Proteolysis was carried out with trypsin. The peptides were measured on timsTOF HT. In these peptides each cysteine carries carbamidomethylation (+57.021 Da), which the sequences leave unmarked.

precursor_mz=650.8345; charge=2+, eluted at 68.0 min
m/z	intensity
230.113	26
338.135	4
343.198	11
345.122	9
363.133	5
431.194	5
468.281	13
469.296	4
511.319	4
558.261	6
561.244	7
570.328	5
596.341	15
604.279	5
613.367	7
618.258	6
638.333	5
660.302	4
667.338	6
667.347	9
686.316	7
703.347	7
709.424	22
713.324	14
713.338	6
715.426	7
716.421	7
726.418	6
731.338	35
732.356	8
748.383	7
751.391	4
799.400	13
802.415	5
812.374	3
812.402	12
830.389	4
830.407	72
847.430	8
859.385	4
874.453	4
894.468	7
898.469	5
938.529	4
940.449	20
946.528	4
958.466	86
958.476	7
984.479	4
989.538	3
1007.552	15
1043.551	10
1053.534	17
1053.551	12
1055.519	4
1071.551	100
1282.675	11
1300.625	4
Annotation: [(230.113, "y2"), (343.198, "y3"), (570.328, "y5"), (938.529, "y9"), (363.133, "b4"), (618.258, "b7"), (731.338, "b8"), (830.407, "b9"), (958.466, "b10"), (1071.551, "b11"), (345.122, "b4-H2O"), (667.338, "b8-CH4SO"), (713.324, "b8-H2O"), (812.402, "b9-H2O"), (894.468, "b10-CH4SO"), (940.449, "b10-H2O"), (1007.552, "b11-CH4SO"), (1053.534, "b11-H2O"), (703.347, "a8"), (802.415, "a9"), (1043.551, "a11"), (468.281, "internal PTGLV"), (596.341, "internal PTGLVQ")]
Suggested sequence: AGSM(ox)PTGLVQIPN [very strong, 99%]
Theoretical neutral mass: 1299.6493 Da; Matched intensity: 69%; Measured neutral mass: 1299.654 Da; Termini: one end was not made by the enzyme; Residues whose order the peaks leave open: A1-M4, P5-G7, P12-N13